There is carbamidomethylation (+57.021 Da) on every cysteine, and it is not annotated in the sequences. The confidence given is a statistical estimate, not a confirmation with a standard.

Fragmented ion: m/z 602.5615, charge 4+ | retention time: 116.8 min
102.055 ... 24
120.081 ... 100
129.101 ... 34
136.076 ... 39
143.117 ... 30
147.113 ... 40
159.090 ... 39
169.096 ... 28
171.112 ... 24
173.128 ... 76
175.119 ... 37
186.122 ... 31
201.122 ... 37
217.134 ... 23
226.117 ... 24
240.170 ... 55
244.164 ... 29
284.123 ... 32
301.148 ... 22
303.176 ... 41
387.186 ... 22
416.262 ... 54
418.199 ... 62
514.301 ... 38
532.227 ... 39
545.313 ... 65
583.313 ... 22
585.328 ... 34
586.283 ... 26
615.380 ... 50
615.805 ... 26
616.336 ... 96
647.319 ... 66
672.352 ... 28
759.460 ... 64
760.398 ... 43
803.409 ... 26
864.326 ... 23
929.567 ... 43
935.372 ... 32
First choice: APVN(deam)GHRPSVDVLFDSVAELAGR 0.75
What each peak is: imm(F) at 120.081 | y6 at 616.336 | y5 at 545.313 | a3 at 240.170 | y4 at 416.262 | y3 at 303.176 | y1 at 175.119 | b13++ at 672.352 | b2 at 169.096 | b15++ at 803.409 | b12++ at 615.805 | imm(E) at 102.055 | internal-SVAE at 387.186

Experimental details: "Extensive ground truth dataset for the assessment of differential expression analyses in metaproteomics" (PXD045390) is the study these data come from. Digestion of the proteins employed trypsin. Data were collected with HCD fragmentation on Orbitrap Exploris 480.